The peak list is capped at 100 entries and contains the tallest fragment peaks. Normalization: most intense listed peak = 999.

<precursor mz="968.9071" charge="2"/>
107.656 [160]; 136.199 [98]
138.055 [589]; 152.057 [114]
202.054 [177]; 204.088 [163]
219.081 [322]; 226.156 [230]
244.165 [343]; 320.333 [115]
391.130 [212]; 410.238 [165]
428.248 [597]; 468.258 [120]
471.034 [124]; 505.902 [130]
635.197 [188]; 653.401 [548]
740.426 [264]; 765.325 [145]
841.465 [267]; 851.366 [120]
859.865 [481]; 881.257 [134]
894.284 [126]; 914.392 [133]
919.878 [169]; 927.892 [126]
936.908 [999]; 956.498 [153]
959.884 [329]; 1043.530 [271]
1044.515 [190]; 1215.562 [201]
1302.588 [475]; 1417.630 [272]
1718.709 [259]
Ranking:
  AM[Oxidation]GDEDSGDSDTSPKPSPK - firm, 99%
Chemical formula: C76H121N21O36S
Theoretical neutral mass: 1935.8004 Da
Bond coverage: 12 of 18
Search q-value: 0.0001
From protein: Disks large-associated protein 1 (DLGAP1, O14490)
Precursor neutral mass: 1935.800 Da
Order taken from the database: A1-M2, G3-D4, G8-D9, P14-K15, P16-S17, P18-K19
Peak labels: y2 244.165, y4 428.248, y6 653.401, y7 740.426, y8 841.465, y9 956.498, y10 1043.530, y12 1215.562, y13 1302.588, y14 1417.630, y17 1718.709, y17++ 859.865, b2 219.081, b4 391.130, b6 635.197, b9 894.284, y2-H2O 226.156, y4-H2O 410.238, y15-NH3++ 765.325, y17-NH3++ 851.366, precursor-CH4SO++ 936.908, precursor-H2O++ 959.884

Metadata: Derived from Homo sapiens. Conditions of this sample: material: brain; extract: sarkosyl-insoluble fraction; method: label-free LC-MS/MS, Q Exactive Plus. Cleaved with trypsin. Ion dissociation was performed by HCD.